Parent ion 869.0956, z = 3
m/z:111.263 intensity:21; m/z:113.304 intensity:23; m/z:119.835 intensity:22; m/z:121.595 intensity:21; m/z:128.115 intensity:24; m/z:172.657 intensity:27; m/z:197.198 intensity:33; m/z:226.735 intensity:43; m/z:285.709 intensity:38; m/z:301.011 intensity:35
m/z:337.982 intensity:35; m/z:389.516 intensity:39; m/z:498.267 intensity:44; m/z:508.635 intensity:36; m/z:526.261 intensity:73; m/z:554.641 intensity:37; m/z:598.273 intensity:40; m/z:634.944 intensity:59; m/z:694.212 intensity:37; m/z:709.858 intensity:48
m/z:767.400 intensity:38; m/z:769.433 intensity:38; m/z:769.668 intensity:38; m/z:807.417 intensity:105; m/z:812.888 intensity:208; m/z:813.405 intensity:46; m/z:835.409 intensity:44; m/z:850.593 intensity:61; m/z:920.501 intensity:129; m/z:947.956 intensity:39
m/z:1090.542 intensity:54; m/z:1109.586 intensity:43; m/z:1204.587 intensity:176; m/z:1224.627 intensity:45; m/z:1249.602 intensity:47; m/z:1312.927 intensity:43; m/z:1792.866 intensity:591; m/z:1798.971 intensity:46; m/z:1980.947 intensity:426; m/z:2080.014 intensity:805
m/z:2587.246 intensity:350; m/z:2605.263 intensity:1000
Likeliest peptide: TPNNVVSTPAPSPDASQLASSLSSQK with a sodium ion in place of a proton (+21.982 Da); the site is not settled
Confidence in the match: 0.40
Neutral mass: 2604.265 Da
Labelled peaks: y(8) 807.417, y(9) 920.501, y(16)^2+ 812.888, y(18) 1792.866, y(20) 1980.947, y(21) 2080.014, y(25)^3+ 835.409, b(5) 526.261, b(8) 813.405, a(5) 498.267, precursor 2605.263

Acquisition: The sample under study is from Homo sapiens. Recorded for this sample: strain: Jurkat T cells with Raji B cells; material: cell lysate; extract: Strep-Tactin affinity purification of PD-1 complexes. Digestion of the proteins employed trypsin. Instrument: Orbitrap Fusion Lumos. Where isotope peaks gave a fragment's charge, it was converted to its singly charged m/z.